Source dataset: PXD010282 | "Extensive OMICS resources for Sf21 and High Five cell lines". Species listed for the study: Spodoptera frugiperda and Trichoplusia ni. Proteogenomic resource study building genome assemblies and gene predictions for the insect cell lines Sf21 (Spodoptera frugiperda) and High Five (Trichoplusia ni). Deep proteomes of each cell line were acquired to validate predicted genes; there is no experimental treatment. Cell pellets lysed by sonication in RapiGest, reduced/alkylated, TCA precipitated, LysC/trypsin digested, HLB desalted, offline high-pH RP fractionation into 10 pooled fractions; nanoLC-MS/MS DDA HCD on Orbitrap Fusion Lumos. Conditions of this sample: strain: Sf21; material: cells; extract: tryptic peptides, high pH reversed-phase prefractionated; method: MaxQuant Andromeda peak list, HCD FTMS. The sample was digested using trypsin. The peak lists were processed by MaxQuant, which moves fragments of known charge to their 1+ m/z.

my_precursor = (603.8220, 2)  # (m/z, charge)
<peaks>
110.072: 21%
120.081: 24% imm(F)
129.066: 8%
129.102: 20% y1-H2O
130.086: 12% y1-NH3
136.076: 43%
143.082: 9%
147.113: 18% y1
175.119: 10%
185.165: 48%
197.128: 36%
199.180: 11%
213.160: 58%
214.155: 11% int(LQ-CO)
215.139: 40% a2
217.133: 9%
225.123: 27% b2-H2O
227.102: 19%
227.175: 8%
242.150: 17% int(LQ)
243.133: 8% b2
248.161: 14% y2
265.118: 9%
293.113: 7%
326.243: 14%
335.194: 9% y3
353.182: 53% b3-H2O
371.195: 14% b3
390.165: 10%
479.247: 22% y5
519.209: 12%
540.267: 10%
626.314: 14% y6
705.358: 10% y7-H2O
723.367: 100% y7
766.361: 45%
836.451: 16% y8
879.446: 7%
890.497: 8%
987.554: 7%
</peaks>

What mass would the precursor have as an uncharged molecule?
1205.629 Da, i.e. (m/z − 1.00728) × 2.

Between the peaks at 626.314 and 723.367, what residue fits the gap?
For a gap of 97.053, the match is proline (P), with residue mass 97.053.

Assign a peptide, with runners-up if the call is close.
{"ELQLPFGSSTK": "99%"}

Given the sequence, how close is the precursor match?
That is an error of +0.2 ppm, since the calculated m/z is 603.8219.